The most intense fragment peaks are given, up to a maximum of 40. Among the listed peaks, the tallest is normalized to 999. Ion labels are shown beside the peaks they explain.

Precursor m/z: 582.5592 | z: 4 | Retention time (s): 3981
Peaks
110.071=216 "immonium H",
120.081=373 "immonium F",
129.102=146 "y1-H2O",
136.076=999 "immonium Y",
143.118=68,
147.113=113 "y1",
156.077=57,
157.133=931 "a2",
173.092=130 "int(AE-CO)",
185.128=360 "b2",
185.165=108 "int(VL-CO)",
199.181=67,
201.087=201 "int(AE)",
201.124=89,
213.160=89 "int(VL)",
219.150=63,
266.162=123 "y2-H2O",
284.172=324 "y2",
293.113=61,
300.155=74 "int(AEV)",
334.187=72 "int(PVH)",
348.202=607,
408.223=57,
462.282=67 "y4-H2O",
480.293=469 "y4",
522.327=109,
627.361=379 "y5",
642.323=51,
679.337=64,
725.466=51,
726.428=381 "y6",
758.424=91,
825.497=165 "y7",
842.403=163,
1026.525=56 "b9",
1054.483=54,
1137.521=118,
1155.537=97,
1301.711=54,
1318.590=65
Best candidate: ALAEVLEHYPDTYVVFPVHK 90%
Modifications: none
Theoretical neutral mass: 2326.1998 Da
Error: +3.4 ppm
Intensity explained: 74%
Cleavages seen: 8 of 19
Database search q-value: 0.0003
Measured neutral mass: 2326.208 Da
Order not fixed by the main ion series: A1-L2, A3-Y9, P10-Y13, P17-V18

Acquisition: The protease used was trypsin. For these measurements the instrument was Orbitrap Exploris 480 and fragmentation was done by HCD.